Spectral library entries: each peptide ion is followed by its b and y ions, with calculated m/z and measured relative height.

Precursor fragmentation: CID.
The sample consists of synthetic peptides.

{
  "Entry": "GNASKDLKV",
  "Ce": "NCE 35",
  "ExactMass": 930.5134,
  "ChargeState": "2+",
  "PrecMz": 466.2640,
  "msms": [[172.072,116,"b2"],[243.109,94,"b3"],[246.181,64,"y2"],[287.135,2,"b6++"],[330.141,36,"b4"],[343.677,1,"b7++"],[345.213,7,"y6++"],[359.265,801,"y3"],[380.732,145,"y7++"],[407.725,135,"b8++"],[437.753,35,"y8++"],[458.236,88,"b5"],[474.292,35,"y4"],[573.263,999,"b6"],[602.387,43,"y5"],[686.347,216,"b7"],[689.419,130,"y6"],[760.456,78,"y7"],[814.442,52,"b8"]]
}

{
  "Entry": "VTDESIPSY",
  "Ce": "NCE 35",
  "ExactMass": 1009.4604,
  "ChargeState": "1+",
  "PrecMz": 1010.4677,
  "msms": [[316.150,10,"b3"],[366.166,153,"y3"],[445.193,52,"b4"],[479.250,24,"y4"],[532.225,29,"b5"],[566.282,7,"y5"],[645.309,999,"b6"],[695.325,2,"y6"],[742.362,10,"b7"],[810.352,6,"y7"],[829.394,29,"b8"],[911.399,1,"y8"]]
}

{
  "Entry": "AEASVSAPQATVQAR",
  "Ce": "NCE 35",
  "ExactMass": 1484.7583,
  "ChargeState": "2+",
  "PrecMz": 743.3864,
  "msms": [[246.156,8,"y2"],[272.124,33,"b3"],[359.156,16,"b4"],[374.215,52,"y3"],[387.217,4,"y7++"],[435.743,9,"y8++"],[458.225,44,"b5"],[471.262,5,"y9++"],[473.283,50,"y4"],[514.778,5,"y10++"],[545.257,26,"b6"],[564.312,7,"y11++"],[574.331,60,"y5"],[607.828,29,"y12++"],[616.294,98,"b7"],[643.347,47,"y13++"],[645.368,34,"y6"],[713.346,5,"b8"],[773.426,15,"y7"],[841.405,9,"b9"],[870.479,999,"y8"],[912.442,17,"b10"],[941.516,191,"y9"],[1013.490,13,"b11"],[1028.548,475,"y10"],[1112.558,16,"b12"],[1127.617,40,"y11"],[1214.649,13,"y12"],[1240.617,14,"b13"],[1285.686,6,"y13"],[1311.654,12,"b14"],[1414.729,1,"y14"]]
}

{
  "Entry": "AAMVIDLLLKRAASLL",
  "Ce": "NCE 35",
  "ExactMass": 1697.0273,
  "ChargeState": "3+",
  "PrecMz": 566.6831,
  "msms": [[245.186,15,"y2"],[274.122,39,"b3"],[332.218,7,"y3"],[373.190,59,"b4"],[379.748,13,"y7++"],[403.255,7,"y4"],[436.290,162,"y8++"],[474.292,13,"y5"],[486.274,24,"b5"],[492.832,20,"y9++"],[534.828,3,"b10++"],[549.374,506,"y10++"],[601.301,2,"b6"],[606.887,82,"y11++"],[630.393,7,"y6"],[648.397,7,"b12++"],[663.429,477,"y12++"],[683.916,40,"b13++"],[712.964,454,"y13++"],[714.385,164,"b7"],[727.432,33,"b14++"],[758.488,6,"y7"],[778.484,999,"y14++"],[783.974,208,"b15++"],[814.002,39,"y15++"],[827.470,6,"b8"],[871.572,4,"y8"],[940.554,5,"b9"],[984.656,2,"y9"],[1068.649,1,"b10"]]
}

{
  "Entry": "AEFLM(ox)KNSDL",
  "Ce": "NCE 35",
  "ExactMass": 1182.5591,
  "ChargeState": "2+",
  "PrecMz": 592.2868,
  "msms": [[201.087,81,"b2"],[247.129,57,"y2"],[334.161,36,"y3"],[348.155,241,"b3"],[362.171,7,"y6++"],[418.713,11,"y7++"],[448.204,23,"y4"],[461.239,466,"b4"],[469.226,61,"b8++"],[492.247,368,"y8++"],[526.740,999,"b9++"],[556.768,42,"y9++"],[576.299,172,"y5"],[608.275,83,"b5"],[723.334,226,"y6"],[736.370,33,"b6"],[836.418,128,"y7"],[850.413,75,"b7"],[937.445,143,"b8"],[983.487,152,"y8"],[1052.472,106,"b9"]]
}

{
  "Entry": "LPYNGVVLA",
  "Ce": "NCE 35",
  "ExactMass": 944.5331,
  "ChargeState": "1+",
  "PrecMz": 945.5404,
  "msms": [[302.207,10,"y3"],[374.207,28,"b3"],[401.276,1,"y4"],[458.297,5,"y5"],[488.250,120,"b4"],[545.272,51,"b5"],[572.340,27,"y6"],[644.340,400,"b6"],[735.404,50,"y7"],[743.409,999,"b7"],[832.456,83,"y8"],[856.493,738,"b8"]]
}

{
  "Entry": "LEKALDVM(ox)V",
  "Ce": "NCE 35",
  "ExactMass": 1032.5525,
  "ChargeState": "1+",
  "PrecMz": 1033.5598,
  "msms": [[364.190,14,"y3"],[371.229,47,"b3"],[442.266,67,"b4"],[479.217,8,"y4"],[555.350,214,"b5"],[592.301,61,"y5"],[663.338,52,"y6"],[670.377,479,"b6"],[769.445,999,"b7"],[791.433,234,"y7"],[916.481,320,"b8"],[920.476,13,"y8"]]
}

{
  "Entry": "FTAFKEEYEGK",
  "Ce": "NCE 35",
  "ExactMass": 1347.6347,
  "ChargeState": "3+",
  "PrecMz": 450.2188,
  "msms": [[147.113,1,"y1"],[167.092,1,"y3++"],[204.134,28,"y2"],[248.624,1,"y4++"],[249.123,112,"b2"],[298.166,1,"b5++"],[313.145,1,"y5++"],[320.160,3,"b3"],[333.177,4,"y3"],[362.687,2,"b6++"],[427.208,4,"b7++"],[441.714,43,"y7++"],[467.229,3,"b4"],[496.240,12,"y4"],[508.740,1,"b8++"],[515.248,87,"y8++"],[550.767,999,"y9++"],[573.261,18,"b9++"],[595.324,2,"b5"],[601.290,237,"y10++"],[601.772,237,"b10++"],[625.283,6,"y5"],[724.366,1,"b6"],[754.325,11,"y6"],[853.409,1,"b7"],[882.420,3,"y7"],[1016.472,1,"b8"],[1029.489,1,"y8"],[1100.526,1,"y9"]]
}

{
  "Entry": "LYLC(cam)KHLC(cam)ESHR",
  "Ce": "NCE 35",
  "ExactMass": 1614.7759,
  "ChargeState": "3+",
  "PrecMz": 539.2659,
  "msms": [[175.119,25,"y1"],[200.109,4,"y3++"],[277.155,90,"b2"],[312.178,12,"y2"],[344.645,10,"y5++"],[390.239,16,"b3"],[399.210,33,"y3"],[401.187,88,"y6++"],[408.215,18,"b6++"],[469.717,54,"y7++"],[528.253,79,"y4"],[533.764,34,"y8++"],[544.773,2,"b8++"],[550.269,7,"b4"],[609.294,8,"b9++"],[613.779,249,"y9++"],[652.810,38,"b10++"],[670.322,999,"y10++"],[678.364,13,"b5"],[688.283,84,"y5"],[721.339,64,"b11++"],[751.853,123,"y11++"],[801.367,32,"y6"],[815.423,17,"b6"],[928.507,4,"b7"],[938.426,33,"y7"],[1066.521,3,"y8"],[1226.552,1,"y9"],[1304.613,1,"b10"]]
}